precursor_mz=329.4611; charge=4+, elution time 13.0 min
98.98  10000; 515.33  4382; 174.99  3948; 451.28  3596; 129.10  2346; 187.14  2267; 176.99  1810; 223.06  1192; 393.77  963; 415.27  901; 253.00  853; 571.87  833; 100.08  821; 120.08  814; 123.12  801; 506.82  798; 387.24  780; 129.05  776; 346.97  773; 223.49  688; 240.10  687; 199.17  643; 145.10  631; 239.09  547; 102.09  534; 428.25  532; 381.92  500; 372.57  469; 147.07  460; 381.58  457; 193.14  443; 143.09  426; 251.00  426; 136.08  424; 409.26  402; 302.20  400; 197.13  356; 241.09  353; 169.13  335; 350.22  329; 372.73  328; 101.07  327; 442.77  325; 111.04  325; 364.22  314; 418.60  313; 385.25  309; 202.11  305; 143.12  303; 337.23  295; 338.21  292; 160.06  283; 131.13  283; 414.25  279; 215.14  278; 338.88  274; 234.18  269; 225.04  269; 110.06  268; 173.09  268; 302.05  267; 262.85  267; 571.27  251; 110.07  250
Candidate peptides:
  ATLKDITRRLK (prob. 0.99)
Formula: C57H107N19O16
Explained intensity: 30%
Bond coverage: 6 of 10
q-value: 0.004
Source protein: ATP synthase F(1) complex subunit gamma, mitochondrial (ATP5F1C, P36542)
Protein's organism: Homo sapiens
Stretches of unproven order: T7-K11
Ion assignments: 129.10 -> y1-H2O | 145.10 -> a2 | 173.09 -> b2 | 262.85 -> y6(3+) | 337.23 -> y5(2+) | 381.58 -> y9(3+) | 381.92 -> y9(3+) 13C | 385.25 -> y6-NH3(2+) | 393.77 -> y6(2+) | 415.27 -> y10(3+) | 442.77 -> y7-NH3(2+) | 451.28 -> y7(2+) | 506.82 -> y8-NH3(2+) | 515.33 -> y8(2+) | 571.87 -> y9(2+)

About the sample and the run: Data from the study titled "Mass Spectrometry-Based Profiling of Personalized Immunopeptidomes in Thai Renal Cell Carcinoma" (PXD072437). Origin (species): Homo sapiens. Sample details: material: kidney tumour tissue; clinical group: renal cell carcinoma; extract: HLA class I immunopeptides (W6/32 immunoprecipitation); fraction: 2. The peptides went into the measurement without being digested by a protease. The measurements were made on Q Exactive HF.